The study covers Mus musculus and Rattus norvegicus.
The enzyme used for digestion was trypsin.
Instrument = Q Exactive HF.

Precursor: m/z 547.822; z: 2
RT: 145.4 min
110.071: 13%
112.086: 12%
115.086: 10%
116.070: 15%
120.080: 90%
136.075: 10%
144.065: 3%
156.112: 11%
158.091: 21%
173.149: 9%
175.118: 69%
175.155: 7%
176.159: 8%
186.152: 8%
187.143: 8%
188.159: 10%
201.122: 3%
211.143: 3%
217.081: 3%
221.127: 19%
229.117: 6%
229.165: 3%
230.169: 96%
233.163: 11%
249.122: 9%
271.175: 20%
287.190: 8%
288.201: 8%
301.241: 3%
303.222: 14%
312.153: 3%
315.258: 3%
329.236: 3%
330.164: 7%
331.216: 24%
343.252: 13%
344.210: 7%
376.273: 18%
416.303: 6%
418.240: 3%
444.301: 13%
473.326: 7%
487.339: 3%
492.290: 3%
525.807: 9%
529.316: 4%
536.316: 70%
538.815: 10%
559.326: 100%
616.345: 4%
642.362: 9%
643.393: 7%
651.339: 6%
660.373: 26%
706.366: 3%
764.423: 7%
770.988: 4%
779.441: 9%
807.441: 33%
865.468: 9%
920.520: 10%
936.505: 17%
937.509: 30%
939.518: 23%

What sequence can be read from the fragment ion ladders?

Given a precursor m/z of 547.822 and a charge of 2+, the neutral mass equals 1093.629 Da.

y ions in order from the C-terminus, measured from water plus a proton (19.018):
y1 175.118: +156.100 = R
y2 288.201: +113.083 = L/I
y4 536.316: +248.115 = maybe F + T; order not shown
y5 651.339: +115.023 = D
y6 764.423: +113.084 = L/I
Subtracting the last y ion from MH+: 330.21 = T with the terminal +229.16

b series from the N-terminal end, starting value H+ (1.007):
b1 331.216: +330.209 = T with the terminal +229.16
b2 444.301: +113.085 = L/I
b3 559.326: +115.025 = D
b4 660.373: +101.047 = T
b5 807.441: +147.068 = F
b6 920.520: +113.079 = L/I
The whole peptide (MH+ - H2O) lies 156.11 above the last b ion, matching R

Answer: the peptide is (+229.16)-TLDTFLR, with calculated mass 1093.633 Da. Note that the steps do not separate L from I.

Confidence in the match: very strong, 99%
Explained peaks:
559.326 → b3
230.169 → tag ion
120.080 → immonium F
536.316 → y4
175.118 → y1
807.441 → b5
660.373 → b4
331.216 → b1
158.091 → y1-17
271.175 → y2-17
221.127 → int. TF-28
303.222 → a1
444.301 → b2
112.086 → immonium R-17
920.520 → b6
538.815 → prec-18^2+
249.122 → int. TF
779.441 → a5
642.362 → b4-18
288.201 → y2
330.164 → int. LDT
764.423 → y6
416.303 → a2
229.117 → int. LD
651.339 → y5
312.153 → int. LDT-18
217.081 → int. DT
201.122 → int. LD-28
418.240 → y3-17